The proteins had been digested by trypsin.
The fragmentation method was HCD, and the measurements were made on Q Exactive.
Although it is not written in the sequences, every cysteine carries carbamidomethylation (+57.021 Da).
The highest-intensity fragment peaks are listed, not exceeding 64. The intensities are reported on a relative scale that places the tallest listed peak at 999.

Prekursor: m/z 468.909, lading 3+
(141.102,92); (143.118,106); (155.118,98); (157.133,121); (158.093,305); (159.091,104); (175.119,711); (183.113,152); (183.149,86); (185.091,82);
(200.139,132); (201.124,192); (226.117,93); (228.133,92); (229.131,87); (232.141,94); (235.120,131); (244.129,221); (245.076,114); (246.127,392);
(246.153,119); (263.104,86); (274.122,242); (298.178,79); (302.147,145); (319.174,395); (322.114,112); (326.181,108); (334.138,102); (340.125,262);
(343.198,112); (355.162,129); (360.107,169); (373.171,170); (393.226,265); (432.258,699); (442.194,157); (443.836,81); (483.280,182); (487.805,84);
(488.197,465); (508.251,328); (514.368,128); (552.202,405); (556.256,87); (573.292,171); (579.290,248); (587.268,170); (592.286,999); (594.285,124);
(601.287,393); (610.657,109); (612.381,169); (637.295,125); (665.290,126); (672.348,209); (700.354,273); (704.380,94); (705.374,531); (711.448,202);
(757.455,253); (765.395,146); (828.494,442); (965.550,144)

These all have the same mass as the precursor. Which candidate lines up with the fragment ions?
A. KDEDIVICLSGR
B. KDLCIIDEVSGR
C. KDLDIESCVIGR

Candidate A. Series b and y, matched ions: 11 for A, 4 for B and 3 for C.

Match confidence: 99%
Explained peaks:
y1-NH3: 158.093
y1: 175.119
LS-H2O internal: 183.113
LS internal: 201.124
b2-H2O: 226.117
y2: 232.141
b2: 244.129
DE internal: 245.076
IC-CO internal: 246.127
IC internal: 274.122
y3-NH3: 302.147
y3: 319.174
b3-H2O: 355.162
DED internal: 360.107
b3: 373.171
y4: 432.258
b4: 488.197
a5: 573.292
y5: 592.286
b5: 601.287
b6: 700.354
y6: 705.374